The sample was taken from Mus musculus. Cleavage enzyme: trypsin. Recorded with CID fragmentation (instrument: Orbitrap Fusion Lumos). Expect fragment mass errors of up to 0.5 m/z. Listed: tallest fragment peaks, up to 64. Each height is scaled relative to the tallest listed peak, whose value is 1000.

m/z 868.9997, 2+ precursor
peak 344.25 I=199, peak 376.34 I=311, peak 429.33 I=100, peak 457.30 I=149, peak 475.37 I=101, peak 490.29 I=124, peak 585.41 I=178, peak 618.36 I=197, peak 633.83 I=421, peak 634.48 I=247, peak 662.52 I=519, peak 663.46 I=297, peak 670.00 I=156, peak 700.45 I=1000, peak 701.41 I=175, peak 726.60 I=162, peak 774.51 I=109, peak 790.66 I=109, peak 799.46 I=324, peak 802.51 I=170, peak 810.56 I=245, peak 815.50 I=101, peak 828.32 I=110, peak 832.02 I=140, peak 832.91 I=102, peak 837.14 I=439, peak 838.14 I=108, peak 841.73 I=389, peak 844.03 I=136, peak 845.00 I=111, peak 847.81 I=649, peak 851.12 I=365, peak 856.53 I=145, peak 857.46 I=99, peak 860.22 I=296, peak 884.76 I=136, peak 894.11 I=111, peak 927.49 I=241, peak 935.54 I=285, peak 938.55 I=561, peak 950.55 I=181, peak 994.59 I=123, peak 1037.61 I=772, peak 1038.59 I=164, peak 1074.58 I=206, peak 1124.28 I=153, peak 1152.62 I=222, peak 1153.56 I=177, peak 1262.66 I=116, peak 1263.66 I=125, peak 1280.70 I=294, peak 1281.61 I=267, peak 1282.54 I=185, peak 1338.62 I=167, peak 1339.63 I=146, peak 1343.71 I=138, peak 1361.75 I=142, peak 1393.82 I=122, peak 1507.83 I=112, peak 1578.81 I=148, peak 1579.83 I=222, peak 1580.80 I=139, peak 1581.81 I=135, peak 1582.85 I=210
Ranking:
  [+229.1629]-NIQDVGAFSTVK[+229.1629] | 0.99
Modified residues: a TMT 6/10/11-plex tag on the N-terminus and a TMT 6/10/11-plex tag on K12
Chemical formula: C72[13C]8H131N17[15N]2O23
Precursor error: -1.5 ppm
Share of listed intensity explained: 49%
Bond coverage: 10 of 11
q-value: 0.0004
Protein: Rhodopsin kinase GRK1 (Grk1, Q9WVL4)
Protein positions: 483-494
Residues the ladder does not order: S9-T10
Identified fragments:
* 376.34 = y1
* 475.37 = y2
* 663.46 = y4
* 810.56 = y5
* 938.55 = y7
* 1037.61 = y8
* 1152.62 = y9
* 1280.70 = y10
* 1393.82 = y11
* 344.25 = b1
* 457.30 = b2
* 585.41 = b3
* 700.45 = b4
* 799.46 = b5
* 856.53 = b6
* 927.49 = b7
* 1074.58 = b8
* 1262.66 = b10
* 1361.75 = b11
* 1263.66 = y10-NH3
* 1343.71 = b11-H2O
* 429.33 = a2
* 860.22 = prec-H2O²⁺
* 701.41 = b4 M+1
* 857.46 = b6 M+1
* 1038.59 = y8 M+1
* 1153.56 = y9 M+1
* 1281.61 = y10 M+1